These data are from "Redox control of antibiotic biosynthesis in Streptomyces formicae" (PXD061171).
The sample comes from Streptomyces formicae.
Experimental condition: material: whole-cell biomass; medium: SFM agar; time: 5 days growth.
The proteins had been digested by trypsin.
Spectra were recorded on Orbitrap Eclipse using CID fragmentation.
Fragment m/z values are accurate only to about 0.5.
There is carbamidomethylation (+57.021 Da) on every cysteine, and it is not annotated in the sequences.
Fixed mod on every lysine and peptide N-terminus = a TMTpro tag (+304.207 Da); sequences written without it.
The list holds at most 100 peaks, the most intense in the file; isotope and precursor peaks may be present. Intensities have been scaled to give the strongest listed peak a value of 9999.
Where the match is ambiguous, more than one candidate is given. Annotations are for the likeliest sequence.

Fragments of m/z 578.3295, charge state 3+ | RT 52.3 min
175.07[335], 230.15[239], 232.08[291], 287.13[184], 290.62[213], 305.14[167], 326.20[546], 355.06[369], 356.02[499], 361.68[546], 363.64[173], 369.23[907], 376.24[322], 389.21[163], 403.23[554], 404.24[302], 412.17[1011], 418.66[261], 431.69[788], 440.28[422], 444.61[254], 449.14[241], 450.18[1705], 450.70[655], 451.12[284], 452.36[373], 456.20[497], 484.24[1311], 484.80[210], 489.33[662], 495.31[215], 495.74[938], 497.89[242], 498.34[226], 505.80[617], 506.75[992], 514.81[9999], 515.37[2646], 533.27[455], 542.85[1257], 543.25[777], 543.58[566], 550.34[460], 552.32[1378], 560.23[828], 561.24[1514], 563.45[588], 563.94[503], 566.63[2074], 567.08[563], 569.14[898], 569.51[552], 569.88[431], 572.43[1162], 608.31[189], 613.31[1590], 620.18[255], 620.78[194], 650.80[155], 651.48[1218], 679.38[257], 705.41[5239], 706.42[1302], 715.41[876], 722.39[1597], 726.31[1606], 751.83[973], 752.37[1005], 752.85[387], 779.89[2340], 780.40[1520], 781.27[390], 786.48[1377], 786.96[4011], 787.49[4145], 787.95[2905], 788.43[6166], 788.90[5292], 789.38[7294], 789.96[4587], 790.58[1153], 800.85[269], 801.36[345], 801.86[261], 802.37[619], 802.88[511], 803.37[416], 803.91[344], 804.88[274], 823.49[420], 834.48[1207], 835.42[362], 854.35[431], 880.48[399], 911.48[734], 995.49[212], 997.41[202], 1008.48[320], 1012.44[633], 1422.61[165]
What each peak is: 175.07 -> y1; 369.23 -> y3^2; 450.18 -> y4^2; 514.81 -> y5^2; 679.38 -> y8^2; 376.24 -> b1; 489.33 -> b2; 705.41 -> b4; 834.48 -> b5; 997.41 -> b6; 715.41 -> b7^2; 779.89 -> b8^2; 706.42 -> b4 iso1; 835.42 -> b5 iso1
Best hit: ALTDEYKER
ID confidence: 0.99
Modifications: only the fixed ones | Elemental formula: C64[13C]14H127N15[15N]4O24 | Mass error: +0.8 ppm | Intensity explained: 23% | Source protein: Protein translocase subunit SecA (secA, A0A291Q9L4) | Location: 43-51 | Taxon: Streptomyces formicae | Observed mass: 1731.967 Da | Order not fixed by the main ion series: T3-D4